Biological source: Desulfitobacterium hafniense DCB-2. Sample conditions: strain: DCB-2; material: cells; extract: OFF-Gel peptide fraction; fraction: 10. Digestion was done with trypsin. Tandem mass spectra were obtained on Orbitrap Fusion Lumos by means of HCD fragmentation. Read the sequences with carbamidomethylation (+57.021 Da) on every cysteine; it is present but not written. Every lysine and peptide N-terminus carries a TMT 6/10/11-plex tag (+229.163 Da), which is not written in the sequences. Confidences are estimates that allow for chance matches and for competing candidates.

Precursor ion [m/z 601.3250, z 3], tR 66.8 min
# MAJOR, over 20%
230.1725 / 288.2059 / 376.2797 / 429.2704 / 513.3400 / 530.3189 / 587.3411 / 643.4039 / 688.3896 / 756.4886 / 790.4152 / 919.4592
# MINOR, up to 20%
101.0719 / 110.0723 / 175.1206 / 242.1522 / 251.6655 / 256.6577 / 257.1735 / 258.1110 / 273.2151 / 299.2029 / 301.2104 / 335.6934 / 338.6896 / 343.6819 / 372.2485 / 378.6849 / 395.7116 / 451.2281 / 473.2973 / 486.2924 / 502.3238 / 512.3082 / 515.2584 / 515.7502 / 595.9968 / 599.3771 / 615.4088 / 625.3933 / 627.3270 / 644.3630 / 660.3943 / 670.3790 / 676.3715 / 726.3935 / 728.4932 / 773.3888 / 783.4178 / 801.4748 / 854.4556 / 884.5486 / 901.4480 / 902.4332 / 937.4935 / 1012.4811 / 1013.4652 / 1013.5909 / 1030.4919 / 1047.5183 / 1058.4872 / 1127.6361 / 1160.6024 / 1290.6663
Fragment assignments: 175.1206 = y1, 288.2059 = y2, 627.3270 = y5, 726.3935 = y6, 783.4178 = y7, 854.4556 = y8, 301.2104 = b1, 372.2485 = b2, 473.2973 = b3, 587.3411 = b4, 688.3896 = b5, 801.4748 = b6, 937.4935 = y9-64, 670.3790 = b5-18, 273.2151 = a1, 660.3943 = a5, 110.0723 = immonium H, 230.1725 = cleaved tag
Possible sequences:
1. AATNTLM[Oxidation]AGVSHDLR: confident
Mods: oxidation on M7; Calculated monoisotopic mass: 1800.9355 Da; Error: +9.8 ppm; Intensity explained: 26%; Bond coverage: 12 of 14; From protein: histidine kinase (Dhaf_0040, B8FY04); Precursor neutral mass: 1800.953 Da; Stretches of unproven order: S11-D13